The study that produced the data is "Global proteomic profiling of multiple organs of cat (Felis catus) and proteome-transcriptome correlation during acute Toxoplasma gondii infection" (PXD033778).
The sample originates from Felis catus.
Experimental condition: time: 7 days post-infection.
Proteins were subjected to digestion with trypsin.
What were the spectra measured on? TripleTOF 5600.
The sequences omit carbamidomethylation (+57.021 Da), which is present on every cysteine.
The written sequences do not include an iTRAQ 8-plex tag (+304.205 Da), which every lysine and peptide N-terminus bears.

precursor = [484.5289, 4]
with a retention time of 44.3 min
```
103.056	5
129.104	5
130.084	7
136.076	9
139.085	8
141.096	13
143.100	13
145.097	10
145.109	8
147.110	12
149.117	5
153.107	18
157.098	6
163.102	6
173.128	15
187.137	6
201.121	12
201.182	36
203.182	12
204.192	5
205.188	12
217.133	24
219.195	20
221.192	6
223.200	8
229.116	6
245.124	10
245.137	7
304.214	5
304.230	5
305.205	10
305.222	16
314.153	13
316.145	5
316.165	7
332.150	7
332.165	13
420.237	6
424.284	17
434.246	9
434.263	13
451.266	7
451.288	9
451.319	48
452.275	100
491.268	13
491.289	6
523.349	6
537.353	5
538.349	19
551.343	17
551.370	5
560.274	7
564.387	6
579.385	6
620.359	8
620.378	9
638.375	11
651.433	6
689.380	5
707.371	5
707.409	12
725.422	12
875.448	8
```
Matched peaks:
  424.284 a1
  451.319 y1
  452.275 b1
  523.349 a2
  538.349 y2
  551.343 b2
  560.274 int. PFSLD
  620.378 b3-18
  638.375 b3
  651.433 y3
  707.409 b4-18
  725.422 b4
Candidates: {"FVSSPFSLDLSK": "99%"}
Modifications: only the fixed ones
Molecular formula: C76[13C]14H143N19[15N]2O25
Precursor mass error: -5.6 ppm
Share of listed intensity explained: 35%
Bonds covered: 7 of 11
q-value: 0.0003
Source protein: C4a anaphylatoxin (A0ABI7YU38)
Taxon: Felis catus
Neutral mass: 1934.086 Da
Residues whose order the peaks leave open: P5-D9